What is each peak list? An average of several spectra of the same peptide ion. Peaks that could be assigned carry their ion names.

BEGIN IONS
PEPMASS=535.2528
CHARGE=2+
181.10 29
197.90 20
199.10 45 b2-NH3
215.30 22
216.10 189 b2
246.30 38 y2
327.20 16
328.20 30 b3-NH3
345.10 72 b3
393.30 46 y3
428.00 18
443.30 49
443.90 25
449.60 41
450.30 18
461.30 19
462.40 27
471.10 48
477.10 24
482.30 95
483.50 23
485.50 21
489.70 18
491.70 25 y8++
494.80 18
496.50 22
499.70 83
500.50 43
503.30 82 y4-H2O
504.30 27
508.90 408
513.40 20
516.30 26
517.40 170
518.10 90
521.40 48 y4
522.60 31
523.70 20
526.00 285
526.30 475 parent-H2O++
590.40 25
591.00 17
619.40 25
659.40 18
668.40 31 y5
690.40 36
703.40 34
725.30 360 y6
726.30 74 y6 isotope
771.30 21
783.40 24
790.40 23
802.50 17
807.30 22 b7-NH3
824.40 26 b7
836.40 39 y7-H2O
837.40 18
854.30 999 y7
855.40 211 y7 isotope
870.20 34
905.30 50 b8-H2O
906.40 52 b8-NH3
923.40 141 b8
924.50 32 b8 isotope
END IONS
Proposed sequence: SQEGM[+15.9949]QFVK
Reliability: very strong
Mods: oxidation on M5
Formula: C45H72N12O16S
Species: Schizosaccharomyces pombe
Residues whose order the peaks leave open: none

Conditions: This sample is of Schizosaccharomyces pombe origin. Precursors were fragmented using CID. Fragments were measured at unit resolution, so match them within 0.5 m/z.